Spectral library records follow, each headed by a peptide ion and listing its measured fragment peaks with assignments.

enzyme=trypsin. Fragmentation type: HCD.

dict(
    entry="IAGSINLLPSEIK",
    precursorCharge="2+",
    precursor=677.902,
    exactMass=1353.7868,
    data=[(110.071, 11), (120.081, 12), (129.102, 12, "y1-H2O"), (136.076, 11), (145.061, 5, "internal-GS"), (147.113, 9, "y1"), (157.134, 31, "a2"), (173.129, 6), (175.119, 27), (185.129, 30, "b2"), (207.097, 5), (216.098, 5, "internal-AGS"), (227.273, 14), (228.134, 14, "internal-IN"), (240.134, 6), (242.150, 9, "b3"), (243.134, 6, "internal-EI"), (260.197, 10, "y2"), (261.159, 10), (272.173, 18), (296.125, 6, "internal-PSE-H2O"), (311.171, 17, "b4-H2O"), (314.135, 18, "internal-PSE"), (329.181, 10, "b4"), (341.218, 9, "internal-INL"), (371.229, 5, "y3-H2O"), (399.224, 6), (400.219, 9), (427.219, 15, "internal-LPSE"), (556.311, 5, "b6"), (573.325, 100, "y5"), (660.373, 5), (669.395, 5, "b7"), (686.408, 34, "y6"), (799.493, 20, "y7"), (896.509, 6, "y8-NH3"), (913.536, 38, "y8"), (1026.617, 10, "y9"), (1170.674, 21, "y11"), (1241.709, 14, "y12")]
)
Probability correct: 99%

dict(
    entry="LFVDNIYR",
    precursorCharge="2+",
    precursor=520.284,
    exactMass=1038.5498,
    data=[(110.071, 35), (120.081, 75, "immonium F"), (133.086, 7), (156.077, 42), (175.119, 13, "y1"), (200.140, 5), (210.124, 7), (219.150, 9), (227.269, 4), (230.077, 4, "internal-DN"), (233.165, 75, "a2"), (237.135, 3), (261.160, 20, "b2"), (265.130, 5), (275.125, 50), (293.136, 31), (320.171, 5, "y2-H2O"), (321.156, 8, "y2-NH3"), (329.146, 6, "internal-VDN"), (330.156, 4), (338.182, 6, "y2"), (343.161, 3, "internal-DNI"), (347.183, 23), (348.167, 24), (365.194, 47), (366.178, 10), (383.204, 3), (414.235, 3), (442.230, 3, "internal-VDNI"), (451.266, 4, "y3"), (484.242, 3), (485.225, 4), (502.253, 27), (503.237, 29), (548.284, 3, "y4-NH3"), (565.310, 36, "y4"), (663.308, 4, "y5-NH3"), (680.337, 55, "y5"), (779.405, 100, "y6"), (926.473, 37, "y7")]
)
Probability correct: 99%